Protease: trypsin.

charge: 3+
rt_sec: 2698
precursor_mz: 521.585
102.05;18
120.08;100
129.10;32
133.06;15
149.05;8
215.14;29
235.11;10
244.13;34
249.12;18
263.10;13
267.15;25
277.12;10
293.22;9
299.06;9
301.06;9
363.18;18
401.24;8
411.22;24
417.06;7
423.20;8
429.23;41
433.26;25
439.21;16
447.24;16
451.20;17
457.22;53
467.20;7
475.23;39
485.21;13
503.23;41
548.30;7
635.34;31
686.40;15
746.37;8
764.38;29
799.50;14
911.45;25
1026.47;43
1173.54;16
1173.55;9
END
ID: IEFFDFESDTGKK
P(correct): 0.99
Lower-ranked matches: n/a
Mods: none
Formula: C72H103N15O24
Calculated mass: 1561.7300 Da
Share of listed intensity explained: 35%
Cleavages seen: 6 of 12
Observed mass: 1561.733 Da
Residues whose order the peaks leave open: I1-F3, D9-K13
Peak labels: {"548.30": "y5", "635.34": "y6", "764.38": "y7", "911.45": "y8", "1026.47": "y9", "1173.54": "y10", "746.37": "y7-H2O", "215.14": "a2", "102.05": "immonium E", "120.08": "immonium F"}